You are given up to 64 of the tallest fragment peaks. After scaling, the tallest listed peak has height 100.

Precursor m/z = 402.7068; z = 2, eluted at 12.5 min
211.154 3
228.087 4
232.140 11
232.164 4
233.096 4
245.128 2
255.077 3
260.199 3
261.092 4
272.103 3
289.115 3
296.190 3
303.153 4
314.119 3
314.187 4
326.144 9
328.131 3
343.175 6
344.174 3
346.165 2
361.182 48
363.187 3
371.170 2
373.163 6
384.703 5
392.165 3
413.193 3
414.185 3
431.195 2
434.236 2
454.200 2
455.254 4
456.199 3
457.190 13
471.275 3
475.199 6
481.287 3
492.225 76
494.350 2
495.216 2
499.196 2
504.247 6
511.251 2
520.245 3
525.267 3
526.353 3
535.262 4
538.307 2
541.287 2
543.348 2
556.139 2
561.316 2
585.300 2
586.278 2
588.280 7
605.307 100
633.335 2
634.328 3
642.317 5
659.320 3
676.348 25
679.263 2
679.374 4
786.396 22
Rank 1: QALMEGR
Confidence in the match: 50%
Next best: QAIMEGR [50%]
Precursor neutral mass: 803.399 Da
Assigned peaks for the first candidate:
* 232.140 = y2+
* 233.096 = ME-CO internal
* 261.092 = ME internal
* 303.153 = y5++
* 343.175 = y3-H2O+
* 361.182 = y3+
* 431.195 = LMEG internal
* 475.199 = y4-NH3+
* 492.225 = y4+
* 588.280 = y5-NH3+
* 605.307 = y5+
* 659.320 = y6-NH3+
* 676.348 = y6+

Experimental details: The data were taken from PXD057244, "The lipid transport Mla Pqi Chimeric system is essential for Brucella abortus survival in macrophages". Source species: Brucella abortus. Recorded for this sample: material: cell lysate; extract: Strep-tag affinity pull-down of MpcA (MagStrep XT beads). The protease here was trypsin. Acquisition instrument: timsTOF Pro.